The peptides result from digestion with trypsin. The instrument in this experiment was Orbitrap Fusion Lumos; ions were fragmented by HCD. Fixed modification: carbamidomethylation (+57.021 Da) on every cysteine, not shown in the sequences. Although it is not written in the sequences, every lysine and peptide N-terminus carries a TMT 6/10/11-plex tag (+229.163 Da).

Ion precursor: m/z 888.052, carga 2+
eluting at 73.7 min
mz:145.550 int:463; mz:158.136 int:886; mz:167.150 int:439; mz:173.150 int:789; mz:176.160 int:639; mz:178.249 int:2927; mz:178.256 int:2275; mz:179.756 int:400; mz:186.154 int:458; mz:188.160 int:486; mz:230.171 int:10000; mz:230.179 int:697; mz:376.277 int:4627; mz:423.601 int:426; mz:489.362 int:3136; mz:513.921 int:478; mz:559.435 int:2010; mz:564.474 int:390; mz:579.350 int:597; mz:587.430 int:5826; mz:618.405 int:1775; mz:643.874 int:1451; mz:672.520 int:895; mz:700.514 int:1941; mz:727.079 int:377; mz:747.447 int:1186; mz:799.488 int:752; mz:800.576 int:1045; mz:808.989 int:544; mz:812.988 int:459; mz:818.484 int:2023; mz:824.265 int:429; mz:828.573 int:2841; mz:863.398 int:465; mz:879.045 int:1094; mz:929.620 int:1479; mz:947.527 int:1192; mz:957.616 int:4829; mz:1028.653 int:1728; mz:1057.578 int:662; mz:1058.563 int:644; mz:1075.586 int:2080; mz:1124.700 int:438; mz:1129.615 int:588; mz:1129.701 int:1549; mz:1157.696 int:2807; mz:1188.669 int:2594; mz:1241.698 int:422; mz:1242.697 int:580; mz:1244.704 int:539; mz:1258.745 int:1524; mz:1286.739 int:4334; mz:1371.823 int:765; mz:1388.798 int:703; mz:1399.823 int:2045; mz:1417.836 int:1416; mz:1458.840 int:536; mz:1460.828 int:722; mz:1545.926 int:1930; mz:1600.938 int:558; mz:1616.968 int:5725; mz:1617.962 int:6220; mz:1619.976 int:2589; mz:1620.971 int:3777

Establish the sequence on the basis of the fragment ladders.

Precursor record: m/z 888.052 | charge 2+ | neutral mass 1774.089 Da.

y series, read from the C-terminus, starting from water plus a proton (19.018):
y1 376.277: +357.259 = K(+229.16)
y2 489.362: +113.085 = L/I
y3 618.405: +129.043 = E
y4 747.447: +129.042 = E
y5 818.484: +71.037 = A
y6 947.527: +129.043 = E
y7 1075.586: +128.059 = Q
y8 1188.669: +113.083 = L/I
Last y ion to MH+: 586.43 = K(+229.16) with the terminal +229.16

b ladder (N-terminus first), start = proton (1.007):
b1 587.430: +586.423 = K(+229.16) with the terminal +229.16
b2 700.514: +113.084 = L/I
b3 828.573: +128.059 = Q
b4 957.616: +129.043 = E
b5 1028.653: +71.037 = A
b6 1157.696: +129.043 = E
b7 1286.739: +129.043 = E
b8 1399.823: +113.084 = L/I
Final b -> MH+ less water: 357.26 = K(+229.16)

This spectrum was matched to KLQEAEELK, which has a computed mass of 1774.081 Da. Caveat: nothing in these steps tells L from I.

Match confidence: very strong, 99%
Fragment ions: tag ion at 230.171, y1 at 376.277, y2 at 489.362, a1 at 559.435, b6^2+ at 579.350, b1 at 587.430, y3 at 618.405, b7^2+ at 643.874, a2 at 672.520, b2 at 700.514, y4 at 747.447, a3 at 800.576, y5 at 818.484, b3 at 828.573, precursor-H2O^2+ at 879.045, a4 at 929.620, y6 at 947.527, b4 at 957.616, b5 at 1028.653, y7-H2O at 1057.578, y7-NH3 at 1058.563, y7 at 1075.586, a6 at 1129.701, b6 at 1157.696, y8 at 1188.669, a7 at 1258.745, b7 at 1286.739, a8 at 1371.823, b8 at 1399.823